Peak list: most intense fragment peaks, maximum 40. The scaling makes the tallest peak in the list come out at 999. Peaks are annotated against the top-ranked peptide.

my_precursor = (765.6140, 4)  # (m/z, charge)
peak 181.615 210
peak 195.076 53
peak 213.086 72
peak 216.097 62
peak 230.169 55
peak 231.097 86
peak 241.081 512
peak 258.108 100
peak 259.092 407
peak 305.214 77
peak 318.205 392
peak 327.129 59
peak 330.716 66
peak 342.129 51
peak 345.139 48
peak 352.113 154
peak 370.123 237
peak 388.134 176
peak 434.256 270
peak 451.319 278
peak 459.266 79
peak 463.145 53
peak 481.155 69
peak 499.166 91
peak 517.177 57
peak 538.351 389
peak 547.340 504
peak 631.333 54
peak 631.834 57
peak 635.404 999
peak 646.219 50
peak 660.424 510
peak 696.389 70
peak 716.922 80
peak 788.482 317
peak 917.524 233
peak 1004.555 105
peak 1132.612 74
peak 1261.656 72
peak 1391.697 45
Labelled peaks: 451.319 y1 +K[+304.2071]; 538.351 y2 +S; 635.404 y3 +P; 318.205 y3^2+; 434.256 b1 +[+304.2071]-E; 547.340 b2 +L; 660.424 b3 +L; 788.482 b4 +Q; 917.524 b5 +E; 1004.555 b6 +S; 1132.612 b7 +Q; 1261.656 b8 +E; 216.097 int SQ; 231.097 int EE-CO; 241.081 int EE-H2O; 258.108 int QE; 259.092 int EE; 327.129 int QES-H2O; 345.139 int QES; 370.123 int EEE-H2O; 388.134 int EEE; 517.177 int EEEE; 305.214 tag ion
Rank 1: [+304.2071]-ELLQESQEEEEEEEEEMPSK[+304.2071] (confidence 0.99)
Modifications: a TMTpro tag on the N-terminus and a TMTpro tag on K20
Monoisotopic mass: 3058.4309 Da
Precursor error: -1.3 ppm
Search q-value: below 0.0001
Source protein: Prolyl 3-hydroxylase 3 (P3H3, Q8IVL6)
Location: 689-708
Neutral mass: 3058.427 Da
Stretches of unproven order: E9-M17

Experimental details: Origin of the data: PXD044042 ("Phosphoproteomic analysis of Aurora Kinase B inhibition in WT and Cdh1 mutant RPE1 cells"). The sample analysed here came from Homo sapiens. Sample conditions: strain: RPE1; material: cells; tmt mix: wild type and Cdh1 mutant, barasertib and untreated. Proteins were subjected to digestion with trypsin. Instrument used: Orbitrap Eclipse. Fragmentation used: HCD.